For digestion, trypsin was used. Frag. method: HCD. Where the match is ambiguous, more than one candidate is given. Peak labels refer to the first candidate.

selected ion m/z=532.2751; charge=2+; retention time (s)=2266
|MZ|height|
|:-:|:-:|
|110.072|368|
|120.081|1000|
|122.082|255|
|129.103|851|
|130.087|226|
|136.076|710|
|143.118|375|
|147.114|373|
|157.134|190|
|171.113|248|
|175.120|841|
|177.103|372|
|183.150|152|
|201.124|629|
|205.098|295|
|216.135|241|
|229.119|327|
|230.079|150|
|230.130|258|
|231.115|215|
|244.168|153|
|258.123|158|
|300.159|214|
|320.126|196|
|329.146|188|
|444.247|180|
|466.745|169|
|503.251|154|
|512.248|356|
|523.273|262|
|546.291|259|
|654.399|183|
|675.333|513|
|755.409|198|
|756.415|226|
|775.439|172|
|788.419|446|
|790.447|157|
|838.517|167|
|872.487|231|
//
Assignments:
- imm F, 120.081
- y1, 175.120
- y5, 675.333
- y6, 788.419
- precursor-H2O 2+, 523.273
- y4, 546.291
- b2-H2O, 258.123
Best candidate: QFIEELER (prob. 98%)
Theoretical neutral mass: 1062.5346 Da; Explained intensity: 27%; Bond coverage: 4 of 7; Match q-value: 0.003; Neutral mass: 1062.536 Da; Order not fixed by the main ion series: Q1-F2, E5-E7